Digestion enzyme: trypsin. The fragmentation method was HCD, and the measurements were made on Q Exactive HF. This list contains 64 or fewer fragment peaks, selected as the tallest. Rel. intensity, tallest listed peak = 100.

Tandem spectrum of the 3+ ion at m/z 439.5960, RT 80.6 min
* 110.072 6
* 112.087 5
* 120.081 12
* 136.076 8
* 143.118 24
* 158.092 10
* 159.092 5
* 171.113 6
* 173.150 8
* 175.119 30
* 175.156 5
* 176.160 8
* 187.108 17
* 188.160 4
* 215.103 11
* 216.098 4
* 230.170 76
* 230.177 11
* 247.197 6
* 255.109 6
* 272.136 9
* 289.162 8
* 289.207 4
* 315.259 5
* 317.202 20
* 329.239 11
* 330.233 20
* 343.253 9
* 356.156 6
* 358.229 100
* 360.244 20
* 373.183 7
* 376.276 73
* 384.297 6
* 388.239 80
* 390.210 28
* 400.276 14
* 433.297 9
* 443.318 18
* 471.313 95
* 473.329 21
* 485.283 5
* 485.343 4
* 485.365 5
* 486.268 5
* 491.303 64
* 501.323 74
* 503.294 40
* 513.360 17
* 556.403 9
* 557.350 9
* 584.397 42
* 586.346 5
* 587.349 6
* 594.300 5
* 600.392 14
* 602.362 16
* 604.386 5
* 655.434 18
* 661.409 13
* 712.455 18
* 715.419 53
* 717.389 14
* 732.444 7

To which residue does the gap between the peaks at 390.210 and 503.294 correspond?
The gap comes to 113.084. The residue that fits is leucine or isoleucine (L/I), residue mass 113.084.

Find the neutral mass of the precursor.
Neutral mass: 1315.766 Da; formula: (m/z − 1.00728) × 3.

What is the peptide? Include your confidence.
(tmt)-SAIVDVLTNR
Confidence in the match: firm, 99%

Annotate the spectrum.
175.119	y1 +R
289.162	y2 +N
390.210	y3 +T
503.294	y4 +L
602.362	y5 +V
717.389	y6 +D
317.202	b1 +(tmt)-S
388.239	b2 +A
501.323	b3 +I
600.392	b4 +V
715.419	b5 +D
158.092	y1-NH3
272.136	y2-NH3
373.183	y3-NH3
485.283	y4-H2O
486.268	y4-NH3
289.207	a1
360.244	a2
473.329	a3
112.087	R-NH3 immonium
230.170	cleaved tag
Probably co-isolated: (tmt)-QLLAGLDK(tmt) (3+), giving y1 376.276, b2 471.313, y2 491.303, b3 584.397, y3 604.386, b4 655.434, y4 661.409, b5 712.455, y5 732.444